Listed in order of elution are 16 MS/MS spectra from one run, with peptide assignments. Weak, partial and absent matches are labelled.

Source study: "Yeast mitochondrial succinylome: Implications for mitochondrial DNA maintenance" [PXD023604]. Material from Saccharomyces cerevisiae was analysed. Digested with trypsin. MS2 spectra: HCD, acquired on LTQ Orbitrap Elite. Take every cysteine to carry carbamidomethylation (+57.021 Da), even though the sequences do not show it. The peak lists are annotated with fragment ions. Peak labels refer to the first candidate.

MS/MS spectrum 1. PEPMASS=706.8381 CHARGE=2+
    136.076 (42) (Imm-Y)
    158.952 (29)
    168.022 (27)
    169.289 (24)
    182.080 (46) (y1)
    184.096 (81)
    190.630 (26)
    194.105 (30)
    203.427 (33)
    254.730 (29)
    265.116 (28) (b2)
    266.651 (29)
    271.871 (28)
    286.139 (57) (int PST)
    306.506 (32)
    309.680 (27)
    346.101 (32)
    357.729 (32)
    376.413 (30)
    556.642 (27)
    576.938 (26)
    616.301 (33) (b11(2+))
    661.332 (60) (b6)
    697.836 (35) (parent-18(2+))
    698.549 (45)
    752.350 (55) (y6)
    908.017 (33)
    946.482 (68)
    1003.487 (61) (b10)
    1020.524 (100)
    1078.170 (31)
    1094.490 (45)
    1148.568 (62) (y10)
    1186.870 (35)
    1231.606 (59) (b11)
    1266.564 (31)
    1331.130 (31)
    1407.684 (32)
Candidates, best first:
1. YTGKPNPSTGK[Succinyl]Y (prob. 40%)

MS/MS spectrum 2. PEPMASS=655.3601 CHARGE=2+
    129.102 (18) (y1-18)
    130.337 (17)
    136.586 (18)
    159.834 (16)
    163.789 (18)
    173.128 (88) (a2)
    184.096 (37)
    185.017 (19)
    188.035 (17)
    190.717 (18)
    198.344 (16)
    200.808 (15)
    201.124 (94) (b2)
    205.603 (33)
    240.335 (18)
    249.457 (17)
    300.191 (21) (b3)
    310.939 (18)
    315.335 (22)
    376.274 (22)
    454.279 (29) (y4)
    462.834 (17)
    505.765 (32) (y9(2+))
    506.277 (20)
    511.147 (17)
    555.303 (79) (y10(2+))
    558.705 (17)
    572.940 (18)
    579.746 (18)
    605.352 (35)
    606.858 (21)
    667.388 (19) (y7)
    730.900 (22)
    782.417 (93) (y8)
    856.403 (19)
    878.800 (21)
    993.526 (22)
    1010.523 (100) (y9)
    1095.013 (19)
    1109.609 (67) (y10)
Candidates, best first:
1. SIVK[Succinyl]DAAAHGLK (prob. 40%)

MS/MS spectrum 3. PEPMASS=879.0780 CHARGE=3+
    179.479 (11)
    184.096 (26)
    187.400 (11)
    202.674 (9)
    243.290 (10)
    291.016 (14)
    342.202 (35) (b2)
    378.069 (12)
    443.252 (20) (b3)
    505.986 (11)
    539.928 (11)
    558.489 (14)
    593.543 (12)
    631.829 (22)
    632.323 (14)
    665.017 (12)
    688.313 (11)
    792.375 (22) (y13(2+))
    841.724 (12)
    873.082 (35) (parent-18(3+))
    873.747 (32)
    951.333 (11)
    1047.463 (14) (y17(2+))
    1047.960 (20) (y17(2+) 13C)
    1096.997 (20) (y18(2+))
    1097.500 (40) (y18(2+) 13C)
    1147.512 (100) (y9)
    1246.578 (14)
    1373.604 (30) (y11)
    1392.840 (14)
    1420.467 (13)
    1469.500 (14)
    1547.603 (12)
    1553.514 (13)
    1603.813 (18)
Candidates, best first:
1. LK[Succinyl]TVEEDHPIPEDVHENYENK (prob. 40%)

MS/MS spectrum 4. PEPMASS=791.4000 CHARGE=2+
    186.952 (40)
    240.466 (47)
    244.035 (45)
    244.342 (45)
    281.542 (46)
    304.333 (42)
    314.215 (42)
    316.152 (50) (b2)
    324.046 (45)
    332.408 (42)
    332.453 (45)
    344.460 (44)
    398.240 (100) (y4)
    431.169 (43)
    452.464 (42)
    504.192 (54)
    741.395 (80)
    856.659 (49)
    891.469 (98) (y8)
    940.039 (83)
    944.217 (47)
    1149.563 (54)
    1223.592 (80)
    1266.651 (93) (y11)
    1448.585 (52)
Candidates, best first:
1. SK[Succinyl]DFIQEHVPGPK (prob. 40%)

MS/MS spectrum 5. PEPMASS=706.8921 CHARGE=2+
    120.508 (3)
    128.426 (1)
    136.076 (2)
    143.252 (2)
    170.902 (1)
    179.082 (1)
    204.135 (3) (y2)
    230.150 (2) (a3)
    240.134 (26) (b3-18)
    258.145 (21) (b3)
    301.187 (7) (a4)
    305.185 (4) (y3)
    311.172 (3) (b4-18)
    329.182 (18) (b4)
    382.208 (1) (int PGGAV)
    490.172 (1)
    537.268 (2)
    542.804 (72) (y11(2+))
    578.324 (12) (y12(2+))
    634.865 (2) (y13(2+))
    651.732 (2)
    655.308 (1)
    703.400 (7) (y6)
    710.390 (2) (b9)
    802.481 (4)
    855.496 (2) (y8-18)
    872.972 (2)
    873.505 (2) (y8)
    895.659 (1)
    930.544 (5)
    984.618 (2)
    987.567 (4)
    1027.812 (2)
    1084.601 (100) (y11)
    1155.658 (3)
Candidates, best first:
1. GSLAPGGAVGK[Succinyl]ITGK (prob. 90%)
Molecular formula: C61H105N17O21; Precursor mass error: +1.8 ppm; Backbone bonds with an ion: 7 of 14; Residues the ladder does not order: G1-S2, P5-G7, A8-V9, G10-I12, G14-K15

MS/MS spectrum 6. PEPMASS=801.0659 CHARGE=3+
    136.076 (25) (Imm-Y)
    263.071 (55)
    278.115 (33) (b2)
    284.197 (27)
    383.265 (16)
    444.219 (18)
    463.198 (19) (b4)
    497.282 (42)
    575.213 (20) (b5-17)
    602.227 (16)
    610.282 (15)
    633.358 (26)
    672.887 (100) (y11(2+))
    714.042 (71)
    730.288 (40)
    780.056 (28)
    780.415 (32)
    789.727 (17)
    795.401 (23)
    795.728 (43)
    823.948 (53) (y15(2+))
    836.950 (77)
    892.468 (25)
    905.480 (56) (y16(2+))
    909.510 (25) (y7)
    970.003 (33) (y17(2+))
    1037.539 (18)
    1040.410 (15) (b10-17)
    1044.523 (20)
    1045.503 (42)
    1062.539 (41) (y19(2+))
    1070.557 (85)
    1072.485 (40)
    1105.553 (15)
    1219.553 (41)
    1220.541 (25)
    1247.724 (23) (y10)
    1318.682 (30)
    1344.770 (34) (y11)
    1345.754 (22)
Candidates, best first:
1. YNGQEYGSSAPPQLGK[Succinyl]LHNIK (prob. 25%)
2. YNGQEYGSSAPPQLGKLHNIK[Succinyl] (prob. 15%)
Localization is not certain.

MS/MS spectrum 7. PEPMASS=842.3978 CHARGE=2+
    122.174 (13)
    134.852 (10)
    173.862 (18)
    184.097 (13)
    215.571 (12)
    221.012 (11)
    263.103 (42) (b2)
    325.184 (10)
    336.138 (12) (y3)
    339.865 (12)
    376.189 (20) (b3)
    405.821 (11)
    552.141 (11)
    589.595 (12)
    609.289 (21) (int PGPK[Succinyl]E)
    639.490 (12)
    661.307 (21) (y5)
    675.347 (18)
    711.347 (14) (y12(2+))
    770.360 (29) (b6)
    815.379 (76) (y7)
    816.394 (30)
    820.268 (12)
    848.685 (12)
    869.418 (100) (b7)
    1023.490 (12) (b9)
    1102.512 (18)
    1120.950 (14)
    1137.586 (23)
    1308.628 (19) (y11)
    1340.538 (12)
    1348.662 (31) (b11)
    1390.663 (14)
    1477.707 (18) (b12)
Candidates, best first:
1. DFIQEHVPGPK[Succinyl]EST (prob. 90%)
Molecular formula: C74H110N18O27; Precursor mass error: +1.3 ppm; Backbone bonds with an ion: 7 of 13; Residues the ladder does not order: D1-F2, Q4-H6, P8-G9, P10-K11, S13-T14

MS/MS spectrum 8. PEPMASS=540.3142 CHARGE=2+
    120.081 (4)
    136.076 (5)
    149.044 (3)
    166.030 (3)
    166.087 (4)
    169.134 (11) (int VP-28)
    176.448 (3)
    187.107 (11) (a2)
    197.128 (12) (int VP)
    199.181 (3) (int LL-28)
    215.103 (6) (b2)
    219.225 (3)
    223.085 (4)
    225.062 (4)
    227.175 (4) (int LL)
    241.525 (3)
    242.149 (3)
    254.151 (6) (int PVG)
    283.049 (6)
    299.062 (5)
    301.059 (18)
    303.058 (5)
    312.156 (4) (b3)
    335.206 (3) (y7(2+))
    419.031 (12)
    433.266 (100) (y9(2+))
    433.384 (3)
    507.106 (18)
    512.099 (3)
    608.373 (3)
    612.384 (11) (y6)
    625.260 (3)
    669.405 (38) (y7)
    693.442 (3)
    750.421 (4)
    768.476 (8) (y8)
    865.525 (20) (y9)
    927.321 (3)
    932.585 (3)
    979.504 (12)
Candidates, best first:
1. DVPVGPGLLGR (prob. 80%)

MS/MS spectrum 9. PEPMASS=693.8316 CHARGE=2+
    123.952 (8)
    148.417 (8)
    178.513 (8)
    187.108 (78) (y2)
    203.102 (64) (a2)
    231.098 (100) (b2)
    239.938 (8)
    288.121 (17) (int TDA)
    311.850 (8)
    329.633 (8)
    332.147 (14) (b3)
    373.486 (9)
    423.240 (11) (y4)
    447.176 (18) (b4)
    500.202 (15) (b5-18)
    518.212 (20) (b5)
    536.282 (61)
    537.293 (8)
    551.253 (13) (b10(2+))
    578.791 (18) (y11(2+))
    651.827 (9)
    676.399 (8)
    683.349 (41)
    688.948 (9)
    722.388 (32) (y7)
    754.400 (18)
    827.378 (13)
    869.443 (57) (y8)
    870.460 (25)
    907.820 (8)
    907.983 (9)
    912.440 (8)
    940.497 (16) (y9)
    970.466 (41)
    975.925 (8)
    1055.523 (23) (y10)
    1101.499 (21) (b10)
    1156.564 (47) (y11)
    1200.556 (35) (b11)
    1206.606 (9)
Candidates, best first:
1. TETDAFGEIHVPA (prob. 99%)
Molecular formula: C61H91N15O22; Precursor mass error: +1.7 ppm; Backbone bonds with an ion: 8 of 12; Residues the ladder does not order: T1-E2, G7-I9, P12-A13

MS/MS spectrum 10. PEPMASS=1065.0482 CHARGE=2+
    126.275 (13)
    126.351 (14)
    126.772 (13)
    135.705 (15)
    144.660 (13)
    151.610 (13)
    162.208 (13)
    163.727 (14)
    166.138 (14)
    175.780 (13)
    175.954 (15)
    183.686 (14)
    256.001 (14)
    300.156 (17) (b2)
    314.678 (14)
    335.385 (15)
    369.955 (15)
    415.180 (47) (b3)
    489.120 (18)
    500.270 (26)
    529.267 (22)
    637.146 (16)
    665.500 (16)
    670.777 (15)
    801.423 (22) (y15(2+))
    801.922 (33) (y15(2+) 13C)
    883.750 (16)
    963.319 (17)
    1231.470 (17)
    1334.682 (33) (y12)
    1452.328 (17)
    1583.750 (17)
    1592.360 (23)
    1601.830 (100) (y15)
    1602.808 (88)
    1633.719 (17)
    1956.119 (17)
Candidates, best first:
1. AK[Succinyl]DIPAVNGAIEGDQIVYR (prob. 40%)

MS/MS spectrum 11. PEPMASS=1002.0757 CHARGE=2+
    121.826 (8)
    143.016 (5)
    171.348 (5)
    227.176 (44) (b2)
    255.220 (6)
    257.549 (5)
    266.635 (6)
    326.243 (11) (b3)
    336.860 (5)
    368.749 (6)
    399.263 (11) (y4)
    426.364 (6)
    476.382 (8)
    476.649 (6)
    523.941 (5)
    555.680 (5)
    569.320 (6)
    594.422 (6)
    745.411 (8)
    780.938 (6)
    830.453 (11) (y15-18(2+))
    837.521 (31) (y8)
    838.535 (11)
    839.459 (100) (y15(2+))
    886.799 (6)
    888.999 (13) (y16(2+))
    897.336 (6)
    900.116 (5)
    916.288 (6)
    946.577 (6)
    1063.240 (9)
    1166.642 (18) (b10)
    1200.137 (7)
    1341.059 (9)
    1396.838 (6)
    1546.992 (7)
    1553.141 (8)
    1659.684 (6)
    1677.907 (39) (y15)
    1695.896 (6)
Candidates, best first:
1. ILVPEGTK[Succinyl]DIPVNKPIAV (prob. 40%)

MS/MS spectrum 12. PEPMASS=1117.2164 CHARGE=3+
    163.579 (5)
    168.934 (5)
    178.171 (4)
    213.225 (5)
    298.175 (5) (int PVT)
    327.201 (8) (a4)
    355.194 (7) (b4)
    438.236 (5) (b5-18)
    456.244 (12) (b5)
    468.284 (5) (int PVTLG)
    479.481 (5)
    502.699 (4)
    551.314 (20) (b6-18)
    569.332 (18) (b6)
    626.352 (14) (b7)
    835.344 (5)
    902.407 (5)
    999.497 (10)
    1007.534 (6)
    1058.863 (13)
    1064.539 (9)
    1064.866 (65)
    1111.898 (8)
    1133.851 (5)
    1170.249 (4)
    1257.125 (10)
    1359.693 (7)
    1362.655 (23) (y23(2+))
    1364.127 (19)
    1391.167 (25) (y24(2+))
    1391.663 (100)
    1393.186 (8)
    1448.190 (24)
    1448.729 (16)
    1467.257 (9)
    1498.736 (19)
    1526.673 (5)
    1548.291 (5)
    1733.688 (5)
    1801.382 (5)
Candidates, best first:
1. ASPVTLGPDGIEK[Succinyl]IHPIGELSSEEEEM[Oxidation]LQK (prob. 25%)
2. ASPVTLGPDGIEKIHPIGELSSEEEEM[Oxidation]LQK[Succinyl] (prob. 15%)
Localization is not certain.

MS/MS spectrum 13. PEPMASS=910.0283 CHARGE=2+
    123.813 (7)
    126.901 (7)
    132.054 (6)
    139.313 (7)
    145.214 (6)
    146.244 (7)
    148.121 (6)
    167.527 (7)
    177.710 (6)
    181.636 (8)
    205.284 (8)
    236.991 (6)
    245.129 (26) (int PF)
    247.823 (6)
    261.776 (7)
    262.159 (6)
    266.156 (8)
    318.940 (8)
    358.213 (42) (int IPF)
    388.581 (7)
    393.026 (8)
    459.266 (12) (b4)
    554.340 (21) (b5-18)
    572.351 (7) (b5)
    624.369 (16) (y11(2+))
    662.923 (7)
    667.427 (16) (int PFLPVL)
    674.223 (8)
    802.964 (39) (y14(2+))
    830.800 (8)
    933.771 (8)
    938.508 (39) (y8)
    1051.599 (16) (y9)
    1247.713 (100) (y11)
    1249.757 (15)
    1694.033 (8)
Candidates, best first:
1. TIPFLPVLPQK[Succinyl]PGGVR (prob. 40%)

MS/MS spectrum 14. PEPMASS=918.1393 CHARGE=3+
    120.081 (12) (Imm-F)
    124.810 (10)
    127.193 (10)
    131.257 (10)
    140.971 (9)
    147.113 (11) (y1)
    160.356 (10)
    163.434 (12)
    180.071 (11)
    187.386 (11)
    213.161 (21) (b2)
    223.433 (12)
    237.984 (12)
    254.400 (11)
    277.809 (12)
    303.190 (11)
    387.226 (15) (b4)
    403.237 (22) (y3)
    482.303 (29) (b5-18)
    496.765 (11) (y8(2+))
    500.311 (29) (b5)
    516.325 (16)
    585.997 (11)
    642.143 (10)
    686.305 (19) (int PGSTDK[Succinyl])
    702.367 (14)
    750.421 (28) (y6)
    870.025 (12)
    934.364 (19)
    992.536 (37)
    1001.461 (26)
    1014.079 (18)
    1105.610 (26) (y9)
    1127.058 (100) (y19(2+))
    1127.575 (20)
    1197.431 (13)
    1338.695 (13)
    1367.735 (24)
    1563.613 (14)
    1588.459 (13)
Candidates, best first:
1. IVSSLPGSTDK[Succinyl]SLDFLNQSFIQQK (prob. 40%)

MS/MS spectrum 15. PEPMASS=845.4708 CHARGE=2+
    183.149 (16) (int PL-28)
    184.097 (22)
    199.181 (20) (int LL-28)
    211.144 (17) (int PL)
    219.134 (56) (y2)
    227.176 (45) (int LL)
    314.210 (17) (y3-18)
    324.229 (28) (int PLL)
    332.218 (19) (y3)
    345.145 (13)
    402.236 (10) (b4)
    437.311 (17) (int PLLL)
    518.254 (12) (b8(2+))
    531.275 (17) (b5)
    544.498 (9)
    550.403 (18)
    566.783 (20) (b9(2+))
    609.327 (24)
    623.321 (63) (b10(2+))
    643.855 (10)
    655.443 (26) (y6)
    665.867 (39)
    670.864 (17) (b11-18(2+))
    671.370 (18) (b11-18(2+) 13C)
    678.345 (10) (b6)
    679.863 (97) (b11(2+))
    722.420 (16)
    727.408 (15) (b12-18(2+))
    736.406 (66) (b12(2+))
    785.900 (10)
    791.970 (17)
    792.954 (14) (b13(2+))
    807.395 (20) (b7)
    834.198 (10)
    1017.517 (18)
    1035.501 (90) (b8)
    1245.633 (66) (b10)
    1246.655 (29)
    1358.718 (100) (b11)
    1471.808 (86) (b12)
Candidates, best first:
1. SSKVEFEK[Succinyl]PLLLLS (prob. 90%)
Molecular formula: C78H128N16O25; Precursor mass error: +2.0 ppm; Backbone bonds with an ion: 10 of 13; Residues the ladder does not order: S1-V4

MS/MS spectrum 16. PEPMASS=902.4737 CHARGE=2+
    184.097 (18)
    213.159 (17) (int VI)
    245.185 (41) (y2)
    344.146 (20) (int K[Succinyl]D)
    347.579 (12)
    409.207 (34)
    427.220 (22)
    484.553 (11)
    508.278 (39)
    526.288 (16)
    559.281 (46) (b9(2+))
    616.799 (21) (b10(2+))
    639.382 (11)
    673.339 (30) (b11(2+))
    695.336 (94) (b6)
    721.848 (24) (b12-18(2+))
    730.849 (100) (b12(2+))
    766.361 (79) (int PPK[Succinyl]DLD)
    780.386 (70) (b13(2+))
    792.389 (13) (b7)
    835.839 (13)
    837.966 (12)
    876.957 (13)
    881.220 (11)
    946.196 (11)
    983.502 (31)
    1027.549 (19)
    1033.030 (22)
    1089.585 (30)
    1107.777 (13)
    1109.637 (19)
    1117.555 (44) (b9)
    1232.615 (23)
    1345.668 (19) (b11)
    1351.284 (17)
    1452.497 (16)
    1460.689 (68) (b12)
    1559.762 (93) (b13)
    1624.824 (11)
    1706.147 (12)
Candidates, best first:
1. DLTHVEPPK[Succinyl]DLDVIL (prob. 90%)
Molecular formula: C81H130N18O28; Precursor mass error: +1.5 ppm; Backbone bonds with an ion: 7 of 14; Residues the ladder does not order: D1-E6, P8-K9